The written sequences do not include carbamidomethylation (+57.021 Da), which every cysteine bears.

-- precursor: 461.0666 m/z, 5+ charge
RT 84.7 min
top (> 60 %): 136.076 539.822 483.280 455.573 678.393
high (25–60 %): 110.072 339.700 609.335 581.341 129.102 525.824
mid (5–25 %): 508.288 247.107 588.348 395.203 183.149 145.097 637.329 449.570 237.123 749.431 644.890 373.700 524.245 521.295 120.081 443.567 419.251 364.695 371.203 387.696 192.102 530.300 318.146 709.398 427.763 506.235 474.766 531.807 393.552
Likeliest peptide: KQLVRPDQLPIYTAPPLHSK (prob. 90%)
Modified residues: none
Monoisotopic mass: 2300.3005 Da
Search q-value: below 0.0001
Protein: MICOS complex subunit Mic27 (Apool, Q78IK4)
Residues: 33-52
Protein's organism: Mus musculus
Annotation: y3+ (371.203) | y5+ (581.341) | y6+ (678.393) | y6++ (339.700) | y7+ (749.431) | b7++ (419.251) | b8++ (483.280) | b9++ (539.822) | b10++ (588.348) | b11++ (644.890) | y1-H2O+ (129.102) | b2-H2O++ (120.081) | b8-NH3++ (474.766) | immonium H (110.072) | immonium Y (136.076)

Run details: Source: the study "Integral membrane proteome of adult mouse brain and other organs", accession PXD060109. The sample was obtained from Mus musculus. Label-free quantitative proteomics of integral membrane fractions from brain and other organs of adult wild-type mice, used to compare the abundance of calcium transport systems (PMCA, NCX, SERCA) across tissues. There is one run per tissue. Cleavage enzyme: trypsin.